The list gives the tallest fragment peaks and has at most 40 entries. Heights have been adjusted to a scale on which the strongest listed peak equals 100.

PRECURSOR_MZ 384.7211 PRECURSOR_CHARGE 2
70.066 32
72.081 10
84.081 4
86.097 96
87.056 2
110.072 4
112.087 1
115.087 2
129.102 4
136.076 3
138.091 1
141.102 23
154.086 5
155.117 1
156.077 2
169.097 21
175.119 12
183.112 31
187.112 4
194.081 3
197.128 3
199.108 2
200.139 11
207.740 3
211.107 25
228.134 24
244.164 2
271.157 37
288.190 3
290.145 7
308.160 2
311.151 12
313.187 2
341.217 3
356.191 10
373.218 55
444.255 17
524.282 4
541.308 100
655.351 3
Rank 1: LNPAPTR
Confidence: very strong
Modifications: none | Chemical formula: C33H57N11O10 | Mass error: -1.7 ppm | From protein: Luciferase-like domain-containing protein (RAM_11815, A0A9R0NUG8) | Measured neutral mass: 767.428 Da
Fragment assignments:
70.066 32 immonium P
72.081 10 ?
84.081 4 ?
86.097 96 immonium L/I
87.056 2 immonium N
110.072 4 ?
112.087 1 immonium R-NH3
115.087 2 ?
129.102 4 ?
136.076 3 ?
138.091 1 ?
141.102 23 internal PA-CO
154.086 5 ?
155.117 1 ?
156.077 2 ?
169.097 21 internal PA
175.119 12 y1
183.112 31 ?
187.112 4 ?
194.081 3 ?
197.128 3 ?
199.108 2 internal PT
200.139 11 a2
207.740 3 ?
211.107 25 b2-NH3
228.134 24 b2
244.164 2 ?
271.157 37 y5(2+)
288.190 3 ?
290.145 7 ?
308.160 2 b3-NH3
311.151 12 ?
313.187 2 ?
341.217 3 ?
356.191 10 y3-NH3
373.218 55 y3
444.255 17 y4
524.282 4 y5-NH3
541.308 100 y5
655.351 3 y6

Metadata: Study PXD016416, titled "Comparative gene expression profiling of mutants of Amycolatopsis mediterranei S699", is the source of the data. Organism(s): Amycolatopsis mediterranei S699. Sample details: material: cells. Proteins were subjected to digestion with trypsin. The experiment used Q Exactive as its mass spectrometer.